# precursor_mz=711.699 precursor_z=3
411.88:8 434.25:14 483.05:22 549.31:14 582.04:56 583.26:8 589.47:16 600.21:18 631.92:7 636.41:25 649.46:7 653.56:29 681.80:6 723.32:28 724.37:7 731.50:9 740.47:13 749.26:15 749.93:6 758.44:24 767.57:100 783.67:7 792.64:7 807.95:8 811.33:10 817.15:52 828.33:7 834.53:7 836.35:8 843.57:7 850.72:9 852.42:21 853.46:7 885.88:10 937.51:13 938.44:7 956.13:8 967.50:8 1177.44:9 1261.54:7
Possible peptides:
1. EATQAVLDKPE[+14.0157]TLSSDASTR (prob. 85%)
PTMs: methylation on E11; Explained intensity: 73%; Bonds covered: 13 of 19; From protein: Very long-chain specific acyl-CoA dehydrogenase, mitochondrial (Acadvl, P50544); Protein positions: 44-63; Protein's organism: Mus musculus; Observed mass: 2132.075 Da
Identified fragments:
434.25 → y4
549.31 → y5
589.47 → y11²⁺
600.21 → b6
636.41 → y6
649.46 → b12²⁺
653.56 → y12²⁺
723.32 → y7
724.37 → y7 13C
740.47 → b14-H2O²⁺
749.26 → b14²⁺
758.44 → y14-H2O²⁺
767.57 → y14²⁺
807.95 → y15-H2O²⁺
811.33 → b8-NH3
817.15 → y15²⁺
828.33 → b8
836.35 → y8
843.57 → y16-H2O²⁺
850.72 → b16²⁺
852.42 → y16²⁺
885.88 → b17²⁺
937.51 → y9
967.50 → y18²⁺
1177.44 → y11

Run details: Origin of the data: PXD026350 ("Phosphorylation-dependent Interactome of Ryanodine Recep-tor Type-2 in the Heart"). The material is from Mus musculus. Experimental condition: material: heart ventricle lysate. Digested with trypsin. The peptide ions were fragmented by CID; the mass spectrometer was LTQ Orbitrap Discovery. Fragment masses are of low resolution, good to about 0.5 m/z.